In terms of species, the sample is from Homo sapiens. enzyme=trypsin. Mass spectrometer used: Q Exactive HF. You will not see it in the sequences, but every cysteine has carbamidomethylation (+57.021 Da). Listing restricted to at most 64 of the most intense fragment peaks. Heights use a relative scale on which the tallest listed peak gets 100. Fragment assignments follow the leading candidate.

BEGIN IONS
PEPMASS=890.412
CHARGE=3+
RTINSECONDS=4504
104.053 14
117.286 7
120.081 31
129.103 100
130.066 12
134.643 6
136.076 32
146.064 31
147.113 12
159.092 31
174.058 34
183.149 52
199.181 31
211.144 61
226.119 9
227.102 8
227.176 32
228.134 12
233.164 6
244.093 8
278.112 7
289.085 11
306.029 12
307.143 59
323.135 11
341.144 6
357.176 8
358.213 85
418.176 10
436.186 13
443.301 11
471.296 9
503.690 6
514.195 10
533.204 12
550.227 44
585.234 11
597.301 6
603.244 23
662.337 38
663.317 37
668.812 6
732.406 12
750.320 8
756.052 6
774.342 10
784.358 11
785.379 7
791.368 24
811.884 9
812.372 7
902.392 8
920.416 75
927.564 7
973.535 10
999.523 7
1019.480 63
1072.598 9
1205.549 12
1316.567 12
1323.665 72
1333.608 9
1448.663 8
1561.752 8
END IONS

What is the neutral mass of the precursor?
Neutral mass: 2668.214 Da; formula: (m/z − 1.00728) × 3.

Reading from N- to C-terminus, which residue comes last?
Lysine [K].

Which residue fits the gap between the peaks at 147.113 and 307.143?
The peaks are 160.030 apart, matching cysteine (C) with carbamidomethylation with residue mass 160.031.

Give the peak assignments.
147.113	y1
307.143	y2
436.186	y3
550.227	y4
663.317	y5
791.368	y6
920.416	y7
1019.480	y8
1205.549	y9
1333.608	y10
1448.663	y11
1561.752	y12
174.058	b1
289.085	b2
603.244	b5
750.320	b6
668.812	b11^2+
129.103	y1-H2O
418.176	y3-H2O
533.204	y4-NH3
774.342	y6-NH3
902.392	y7-H2O
514.195	b4-H2O
585.234	b5-H2O
146.064	a1
228.134	internal-LN
244.093	internal-DQ
357.176	internal-LDQ
104.053	immonium M
120.081	immonium F
159.092	immonium W

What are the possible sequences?
(ac)-MDDKAFTKELDQWVEQLNECK
Confidence: 99%

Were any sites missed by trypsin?
2 skipped, after K4 and K8.